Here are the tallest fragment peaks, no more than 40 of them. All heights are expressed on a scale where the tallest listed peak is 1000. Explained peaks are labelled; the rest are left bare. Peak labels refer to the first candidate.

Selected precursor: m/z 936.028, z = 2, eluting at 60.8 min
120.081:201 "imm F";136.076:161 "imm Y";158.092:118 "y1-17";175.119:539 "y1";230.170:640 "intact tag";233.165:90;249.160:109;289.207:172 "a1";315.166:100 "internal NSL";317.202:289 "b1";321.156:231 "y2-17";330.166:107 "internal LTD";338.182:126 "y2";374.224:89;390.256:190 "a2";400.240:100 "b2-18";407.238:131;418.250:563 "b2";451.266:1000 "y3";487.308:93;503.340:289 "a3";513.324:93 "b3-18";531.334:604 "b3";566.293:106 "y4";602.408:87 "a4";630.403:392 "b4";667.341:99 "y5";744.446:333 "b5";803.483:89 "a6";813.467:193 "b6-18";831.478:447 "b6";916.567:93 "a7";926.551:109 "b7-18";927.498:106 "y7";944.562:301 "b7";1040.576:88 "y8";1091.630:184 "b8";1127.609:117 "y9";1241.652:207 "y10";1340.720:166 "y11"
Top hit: [TMT6plex]-STLVNSLFLTDLYR 0.99
Mods: a TMT 6/10/11-plex tag on the N-terminus
Monoisotopic mass: 1870.0403 Da
Bond coverage: 13 of 13
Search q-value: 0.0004
Species: Rattus norvegicus
Precursor neutral mass: 1870.041 Da
Residues whose order the peaks leave open: none

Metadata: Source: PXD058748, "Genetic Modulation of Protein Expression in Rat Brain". The sample derives from Rattus norvegicus. Cleaved with trypsin. Fragmentation by HCD; spectra measured on Orbitrap Fusion.